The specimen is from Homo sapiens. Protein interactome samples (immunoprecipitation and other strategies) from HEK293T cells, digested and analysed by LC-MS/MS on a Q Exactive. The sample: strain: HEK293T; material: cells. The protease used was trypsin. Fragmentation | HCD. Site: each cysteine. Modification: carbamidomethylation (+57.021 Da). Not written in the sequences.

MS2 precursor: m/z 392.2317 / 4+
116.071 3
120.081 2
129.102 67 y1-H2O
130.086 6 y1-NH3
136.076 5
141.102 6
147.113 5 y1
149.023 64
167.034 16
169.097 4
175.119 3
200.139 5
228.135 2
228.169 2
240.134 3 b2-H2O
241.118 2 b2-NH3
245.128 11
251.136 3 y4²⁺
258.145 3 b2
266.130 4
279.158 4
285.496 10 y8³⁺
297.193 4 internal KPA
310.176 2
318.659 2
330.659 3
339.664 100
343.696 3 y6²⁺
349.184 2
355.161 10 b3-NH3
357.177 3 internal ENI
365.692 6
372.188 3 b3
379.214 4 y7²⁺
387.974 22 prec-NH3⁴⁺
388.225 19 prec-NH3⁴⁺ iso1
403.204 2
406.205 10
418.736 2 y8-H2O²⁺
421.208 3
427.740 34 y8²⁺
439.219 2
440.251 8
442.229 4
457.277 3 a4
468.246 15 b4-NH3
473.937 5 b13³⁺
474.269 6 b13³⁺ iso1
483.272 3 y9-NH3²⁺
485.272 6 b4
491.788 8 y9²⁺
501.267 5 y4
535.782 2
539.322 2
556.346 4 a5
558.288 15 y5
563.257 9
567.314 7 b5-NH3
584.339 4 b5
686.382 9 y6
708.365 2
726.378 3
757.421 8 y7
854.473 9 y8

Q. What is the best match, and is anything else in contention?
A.
#1 KENIVKPAKGPQEK [99%]

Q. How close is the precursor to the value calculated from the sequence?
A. Taking 392.2307 as the calculated m/z, the error equals +2.6 ppm.